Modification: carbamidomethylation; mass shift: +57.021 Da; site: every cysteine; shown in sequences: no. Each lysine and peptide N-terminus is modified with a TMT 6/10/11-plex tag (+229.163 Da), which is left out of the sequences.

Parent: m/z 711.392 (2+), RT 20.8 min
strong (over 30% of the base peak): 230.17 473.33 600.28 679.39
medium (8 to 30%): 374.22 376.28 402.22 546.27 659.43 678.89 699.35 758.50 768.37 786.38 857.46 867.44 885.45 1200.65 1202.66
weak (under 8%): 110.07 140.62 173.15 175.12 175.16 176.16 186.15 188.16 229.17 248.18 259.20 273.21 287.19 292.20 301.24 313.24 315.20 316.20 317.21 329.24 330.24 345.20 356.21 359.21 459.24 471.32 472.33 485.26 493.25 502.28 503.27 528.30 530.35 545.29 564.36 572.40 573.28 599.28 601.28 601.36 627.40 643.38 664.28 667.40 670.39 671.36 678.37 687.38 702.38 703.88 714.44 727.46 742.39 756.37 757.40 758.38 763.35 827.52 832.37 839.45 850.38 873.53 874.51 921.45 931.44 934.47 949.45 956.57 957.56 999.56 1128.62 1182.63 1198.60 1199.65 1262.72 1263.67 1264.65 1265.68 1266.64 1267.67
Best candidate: GDM[+15.9949]DVSVPK (99%)
Intensity explained: 66% | From protein: Neuroblast differentiation-associated protein AHNAK (AHNAK, Q09666) | Precursor neutral mass: 1420.769 Da | Order taken from the database: none
Fragment matches:
376.28 → y1
473.33 → y2
572.40 → y3
659.43 → y4
758.50 → y5
873.53 → y6
287.19 → b1
402.22 → b2
664.28 → b4
763.35 → b5
850.38 → b6
949.45 → b7
956.57 → y7-CH4SO
485.26 → b3-CH4SO
600.28 → b4-CH4SO
699.35 → b5-CH4SO
786.38 → b6-CH4SO
832.37 → b6-H2O
885.45 → b7-CH4SO
931.44 → b7-H2O
259.20 → a1
374.22 → a2
921.45 → a7
679.39 → p-CH4SO²⁺
702.38 → p-H2O²⁺
230.17 → tag ion

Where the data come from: The material is from Homo sapiens. Experimental condition: run type: fraction series; material: synovial tissue; mixed groups: rheumatoid arthritis pools and osteoarthritis pools; extract: high pH reversed-phase peptide fraction. Enzymatic digestion was performed using trypsin. Instrument used: Q Exactive. Fragmentation used: HCD.